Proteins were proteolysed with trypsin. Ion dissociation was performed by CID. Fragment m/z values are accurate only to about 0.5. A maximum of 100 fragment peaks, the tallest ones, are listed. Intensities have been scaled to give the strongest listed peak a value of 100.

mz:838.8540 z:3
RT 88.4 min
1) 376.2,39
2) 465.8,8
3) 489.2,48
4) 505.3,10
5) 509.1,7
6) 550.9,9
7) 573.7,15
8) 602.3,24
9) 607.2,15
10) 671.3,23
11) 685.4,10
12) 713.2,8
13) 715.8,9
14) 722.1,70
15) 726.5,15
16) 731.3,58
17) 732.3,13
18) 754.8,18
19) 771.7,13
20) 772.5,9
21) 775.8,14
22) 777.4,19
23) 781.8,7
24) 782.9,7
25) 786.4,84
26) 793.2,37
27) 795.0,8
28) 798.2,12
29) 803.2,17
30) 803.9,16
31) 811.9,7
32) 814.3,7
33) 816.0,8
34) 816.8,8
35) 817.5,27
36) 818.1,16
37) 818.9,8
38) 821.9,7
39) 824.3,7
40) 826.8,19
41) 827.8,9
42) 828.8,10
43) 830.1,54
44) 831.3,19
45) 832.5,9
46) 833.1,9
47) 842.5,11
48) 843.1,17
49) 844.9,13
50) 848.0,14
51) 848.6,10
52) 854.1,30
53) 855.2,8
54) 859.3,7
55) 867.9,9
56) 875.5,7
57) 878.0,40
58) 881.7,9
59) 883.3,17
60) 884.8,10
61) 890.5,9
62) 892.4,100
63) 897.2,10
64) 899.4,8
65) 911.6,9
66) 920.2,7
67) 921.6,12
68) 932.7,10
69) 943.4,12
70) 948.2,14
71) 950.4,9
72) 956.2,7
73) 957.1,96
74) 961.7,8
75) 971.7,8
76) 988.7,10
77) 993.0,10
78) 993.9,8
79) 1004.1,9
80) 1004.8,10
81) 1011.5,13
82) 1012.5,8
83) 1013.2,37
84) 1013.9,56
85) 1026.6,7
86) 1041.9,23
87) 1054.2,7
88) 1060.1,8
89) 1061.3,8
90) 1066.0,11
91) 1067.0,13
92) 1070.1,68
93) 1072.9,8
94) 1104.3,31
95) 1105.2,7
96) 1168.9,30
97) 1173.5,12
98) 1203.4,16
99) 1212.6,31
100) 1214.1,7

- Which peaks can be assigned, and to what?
  - y(1), 376.2
- y(2), 489.2
- y(3), 602.3
- y(4), 731.3
- y(5), 830.1
- y(6), 943.4
- y(8), 1173.5
- b(6)^2, 550.9
- b(7)^2, 607.2
- b(8)^2, 671.3
- b(9)^2, 722.1
- b(10)^2, 786.4
- b(11)^2, 843.1
- b(12)^2, 892.4
- b(13)^2, 957.1
- b(14)^2, 1013.9
- b(15)^2, 1070.1
- y(4) M+1, 732.3
- y(5) M+1, 831.3

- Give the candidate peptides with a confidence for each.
  1. [+229.1629]-K[+229.1629]ISNAQLQTELVEILK[+229.1629] - 0.99

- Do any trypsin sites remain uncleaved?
  1 (after K1).

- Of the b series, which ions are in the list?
  b6, b7, b8, b9, b10, b11, b12, b13, b14 and b15.

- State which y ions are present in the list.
  y1, y2, y3, y4, y5, y6 and y8.